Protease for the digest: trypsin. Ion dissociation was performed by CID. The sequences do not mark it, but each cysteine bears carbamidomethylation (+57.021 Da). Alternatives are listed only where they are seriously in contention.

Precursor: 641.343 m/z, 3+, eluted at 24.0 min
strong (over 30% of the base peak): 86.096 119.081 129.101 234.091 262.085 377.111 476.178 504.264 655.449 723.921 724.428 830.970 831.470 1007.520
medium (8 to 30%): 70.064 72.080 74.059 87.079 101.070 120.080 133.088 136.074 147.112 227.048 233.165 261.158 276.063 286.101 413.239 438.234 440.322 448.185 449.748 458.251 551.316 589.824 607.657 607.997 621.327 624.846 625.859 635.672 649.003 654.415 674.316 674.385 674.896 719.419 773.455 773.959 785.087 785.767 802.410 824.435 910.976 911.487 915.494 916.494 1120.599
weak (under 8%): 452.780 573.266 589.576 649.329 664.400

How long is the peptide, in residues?
16 residues in total.

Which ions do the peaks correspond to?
[(262.085, "b2"), (831.470, "y14++ isotope"), (830.970, "y14++"), (86.096, "immonium L/I"), (1007.520, "y8"), (377.111, "b3"), (724.428, "y12++ isotope"), (129.101, "y1-H2O"), (476.178, "b4"), (504.264, "y8++"), (234.091, "a2"), (723.921, "y12++"), (773.959, "y13++ isotope"), (674.385, "y11++"), (624.846, "y10++"), (773.455, "y13++"), (607.997, "y15+++ isotope"), (551.316, "y4"), (74.059, "y1++"), (448.185, "a4"), (147.112, "y1"), (635.672, "precursor-NH3+++"), (802.410, "b7"), (458.251, "b8++"), (438.234, "y3"), (674.316, "b6"), (440.322, "internal VVKL"), (413.239, "internal DVVV"), (70.064, "immonium P"), (607.657, "y15+++"), (136.074, "immonium Y"), (1120.599, "y9"), (910.976, "y15++"), (101.070, "immonium Q"), (72.080, "immonium V"), (276.063, "internal CD"), (915.494, "b8"), (664.400, "y5")]

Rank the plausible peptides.
  TCDVVVKLPDMILYQK, very high